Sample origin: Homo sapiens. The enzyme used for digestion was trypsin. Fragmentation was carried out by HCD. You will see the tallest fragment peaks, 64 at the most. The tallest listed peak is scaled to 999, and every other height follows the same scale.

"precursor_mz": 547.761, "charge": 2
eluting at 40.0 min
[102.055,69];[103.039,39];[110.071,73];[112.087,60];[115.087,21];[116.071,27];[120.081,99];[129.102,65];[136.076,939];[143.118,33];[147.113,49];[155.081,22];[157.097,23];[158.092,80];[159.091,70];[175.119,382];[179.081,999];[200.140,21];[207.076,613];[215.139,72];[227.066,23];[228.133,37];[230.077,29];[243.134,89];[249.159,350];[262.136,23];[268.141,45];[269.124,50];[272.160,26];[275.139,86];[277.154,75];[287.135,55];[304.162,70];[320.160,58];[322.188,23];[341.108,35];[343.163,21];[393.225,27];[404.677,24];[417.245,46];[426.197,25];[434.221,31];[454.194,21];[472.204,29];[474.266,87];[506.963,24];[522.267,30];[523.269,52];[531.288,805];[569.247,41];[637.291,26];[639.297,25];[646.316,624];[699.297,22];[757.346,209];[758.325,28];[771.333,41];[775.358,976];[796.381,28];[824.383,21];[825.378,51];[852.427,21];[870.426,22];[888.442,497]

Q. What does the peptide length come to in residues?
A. 9 residues.

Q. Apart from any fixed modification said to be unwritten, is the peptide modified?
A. Yes, the following: carbamylation on the N-terminus.

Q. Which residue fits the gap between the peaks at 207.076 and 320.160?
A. Peak-to-peak difference 113.084; matches leucine or isoleucine (L/I), residue mass 113.084.

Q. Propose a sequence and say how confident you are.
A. (carb)-YLEDGGLER [0.99]

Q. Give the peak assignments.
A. immonium E 102.055 | immonium R-NH3 112.087 | immonium Y 136.076 | y1-NH3 158.092 | y1 175.119 | a1 179.081 | b1 207.076 | internal LE-CO 215.139 | internal GGL 228.133 | internal DGG 230.077 | internal LE 243.134 | y2-NH3 287.135 | y2 304.162 | b2 320.160 | internal DGGL 343.163 | y3 417.245 | y4 474.266 | y5 531.288 | y6 646.316 | y7-H2O 757.346 | y7-NH3 758.325 | y7 775.358 | y8-H2O 870.426 | y8 888.442

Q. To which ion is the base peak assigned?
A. The peak at m/z 179.081 is the ion a1, which here means the first residue (Y), charge 1+, minus CO.

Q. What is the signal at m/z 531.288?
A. Assignment for m/z 531.288: y5, i.e. the last 5 residues (GGLER), charge 1+.